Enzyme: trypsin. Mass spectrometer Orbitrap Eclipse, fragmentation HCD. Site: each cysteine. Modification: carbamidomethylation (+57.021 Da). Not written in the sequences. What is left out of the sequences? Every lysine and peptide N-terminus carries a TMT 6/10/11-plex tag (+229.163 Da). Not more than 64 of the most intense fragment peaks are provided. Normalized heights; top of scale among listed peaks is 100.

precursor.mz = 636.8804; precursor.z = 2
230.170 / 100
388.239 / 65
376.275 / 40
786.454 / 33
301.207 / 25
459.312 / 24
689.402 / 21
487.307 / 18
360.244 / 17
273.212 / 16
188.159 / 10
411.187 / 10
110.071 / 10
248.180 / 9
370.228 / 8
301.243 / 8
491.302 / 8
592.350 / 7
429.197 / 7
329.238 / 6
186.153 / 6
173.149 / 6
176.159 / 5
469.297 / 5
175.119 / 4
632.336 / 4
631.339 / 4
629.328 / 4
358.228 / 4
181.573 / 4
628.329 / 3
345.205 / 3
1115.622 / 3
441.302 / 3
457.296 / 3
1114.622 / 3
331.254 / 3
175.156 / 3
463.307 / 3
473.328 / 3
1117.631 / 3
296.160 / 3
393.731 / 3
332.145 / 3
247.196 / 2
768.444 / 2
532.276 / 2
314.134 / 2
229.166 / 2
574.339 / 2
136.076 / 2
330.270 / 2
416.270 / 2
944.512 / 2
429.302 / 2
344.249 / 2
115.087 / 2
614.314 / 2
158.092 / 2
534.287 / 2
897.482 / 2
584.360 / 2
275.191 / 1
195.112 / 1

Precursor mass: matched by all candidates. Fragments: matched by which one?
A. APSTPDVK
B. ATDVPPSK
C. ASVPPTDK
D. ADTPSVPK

C

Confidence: 99%
Assigned peaks: 230.170 = whole tag | 388.239 = b2 | 376.275 = y1 | 786.454 = y5 | 301.207 = b1 | 459.312 = a3 | 689.402 = y4 | 487.307 = b3 | 360.244 = a2 | 273.212 = a1 | 411.187 = internal-PPTD | 370.228 = b2-H2O | 491.302 = y2 | 592.350 = y3 | 469.297 = b3-H2O | 345.205 = y4^2 | 296.160 = internal-PPT | 393.731 = y5^2 | 768.444 = y5-H2O | 314.134 = internal-PTD | 574.339 = y3-H2O | 897.482 = b7 | 584.360 = b4 | 195.112 = internal-PP